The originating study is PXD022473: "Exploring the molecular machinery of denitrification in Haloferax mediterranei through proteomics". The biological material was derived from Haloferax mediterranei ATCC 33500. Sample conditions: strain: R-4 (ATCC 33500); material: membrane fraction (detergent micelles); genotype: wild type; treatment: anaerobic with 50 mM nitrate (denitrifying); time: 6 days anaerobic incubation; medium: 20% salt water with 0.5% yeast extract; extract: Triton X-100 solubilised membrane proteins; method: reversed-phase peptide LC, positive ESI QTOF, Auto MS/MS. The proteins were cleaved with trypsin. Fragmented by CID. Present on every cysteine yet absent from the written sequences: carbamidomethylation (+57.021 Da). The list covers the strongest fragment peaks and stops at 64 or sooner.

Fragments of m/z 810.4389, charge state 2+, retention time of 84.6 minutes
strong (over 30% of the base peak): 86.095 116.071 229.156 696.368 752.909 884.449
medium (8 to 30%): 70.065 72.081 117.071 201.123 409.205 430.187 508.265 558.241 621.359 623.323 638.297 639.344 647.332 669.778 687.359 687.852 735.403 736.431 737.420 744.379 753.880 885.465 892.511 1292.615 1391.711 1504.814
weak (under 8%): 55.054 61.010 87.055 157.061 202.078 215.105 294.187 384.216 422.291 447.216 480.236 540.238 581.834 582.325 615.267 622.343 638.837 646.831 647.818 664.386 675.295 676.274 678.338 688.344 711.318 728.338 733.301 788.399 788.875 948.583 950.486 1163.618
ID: DLNSQGLRPPVDVLP (99%)
Mods: none
Molecular formula: C71H118N20O23
Mass error: -2.9 ppm
Explained intensity: 63%
Bonds covered: 8 of 14
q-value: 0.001
Source protein: A-type ATP synthase subunit B (atpB, I3R1D2)
Observed mass: 1618.863 Da
Annotated peaks:
| m/z | ion |
|---|---|
| 116.071 | y_1 |
| 229.156 | y_2 |
| 736.431 | y_7 |
| 892.511 | y_8 |
| 430.187 | b_4 |
| 558.241 | b_5 |
| 615.267 | b_6 |
| 884.449 | b_8 |
| 646.831 | b_12++ |
| 1391.711 | b_13 |
| 696.368 | b_13++ |
| 1504.814 | b_14 |
| 752.909 | b_14++ |
| 621.359 | y_6-H2O |
| 540.238 | b_5-H2O |
| 711.318 | b_7-NH3 |
| 687.359 | b_13-H2O++ |
| 687.852 | b_13-NH3++ |
| 201.123 | a_2 |
| 409.205 | PPVD internal |
| 70.065 | Imm-P |
| 72.081 | Imm-V |
| 86.095 | Imm-L/I |
| 87.055 | Imm-N |